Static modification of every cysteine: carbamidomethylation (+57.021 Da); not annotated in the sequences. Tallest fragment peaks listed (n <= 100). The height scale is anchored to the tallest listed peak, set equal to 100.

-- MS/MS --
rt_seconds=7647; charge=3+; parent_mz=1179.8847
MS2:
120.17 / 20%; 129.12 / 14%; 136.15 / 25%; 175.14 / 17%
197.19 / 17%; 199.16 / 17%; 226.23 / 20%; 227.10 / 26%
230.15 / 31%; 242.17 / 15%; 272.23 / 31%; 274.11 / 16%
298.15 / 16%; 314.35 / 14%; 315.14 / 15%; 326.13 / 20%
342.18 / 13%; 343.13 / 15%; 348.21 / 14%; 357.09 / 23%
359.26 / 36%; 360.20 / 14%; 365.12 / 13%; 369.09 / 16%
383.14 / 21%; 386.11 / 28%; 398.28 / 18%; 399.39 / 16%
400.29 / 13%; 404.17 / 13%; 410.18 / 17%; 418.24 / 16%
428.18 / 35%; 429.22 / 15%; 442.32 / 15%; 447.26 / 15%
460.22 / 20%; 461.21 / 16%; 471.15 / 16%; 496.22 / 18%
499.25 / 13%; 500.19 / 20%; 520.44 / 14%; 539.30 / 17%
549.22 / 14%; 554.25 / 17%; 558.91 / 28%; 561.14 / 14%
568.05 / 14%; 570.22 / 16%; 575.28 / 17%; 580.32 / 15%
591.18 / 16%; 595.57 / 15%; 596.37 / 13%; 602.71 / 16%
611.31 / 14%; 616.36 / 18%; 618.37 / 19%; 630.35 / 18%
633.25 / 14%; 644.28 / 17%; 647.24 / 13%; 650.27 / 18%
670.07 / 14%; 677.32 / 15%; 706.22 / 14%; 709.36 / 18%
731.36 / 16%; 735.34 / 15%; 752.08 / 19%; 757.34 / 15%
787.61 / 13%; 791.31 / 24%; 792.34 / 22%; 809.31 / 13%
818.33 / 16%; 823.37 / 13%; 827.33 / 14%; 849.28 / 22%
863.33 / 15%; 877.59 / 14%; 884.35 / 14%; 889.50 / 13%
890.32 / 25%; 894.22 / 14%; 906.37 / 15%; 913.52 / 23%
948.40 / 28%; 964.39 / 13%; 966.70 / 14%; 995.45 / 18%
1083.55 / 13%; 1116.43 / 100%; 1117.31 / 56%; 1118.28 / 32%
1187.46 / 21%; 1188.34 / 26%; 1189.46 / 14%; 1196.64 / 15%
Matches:
  FMSDASIYAYLSM(+15.99)EQAVADAGLAPEVYQNNPR | moderate, 75%
  FM(+15.99)SDASIYAYLSMEQAVADAGLAPEVYQNNPR | very low, 15%
Localization is not certain.
Neutral mass: 3536.632 Da
Labelled peaks under the best match: y1 = 175.14, y2 = 272.23, y3-17 = 369.09, y3 = 386.11, y4 = 500.19, y6 = 791.31, y7 = 890.32, y9 = 1116.43, y9 isotope = 1117.31, y10 = 1187.46

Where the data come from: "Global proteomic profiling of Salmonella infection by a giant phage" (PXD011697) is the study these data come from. The sample under study is from Salmonella phage SPN3US. Sample conditions: material: cells; medium: M9CA medium with glucose. Peptides were produced with trypsin as the protease. The measurements were made on Orbitrap Fusion Lumos. Expect fragment mass errors of up to 0.5 m/z.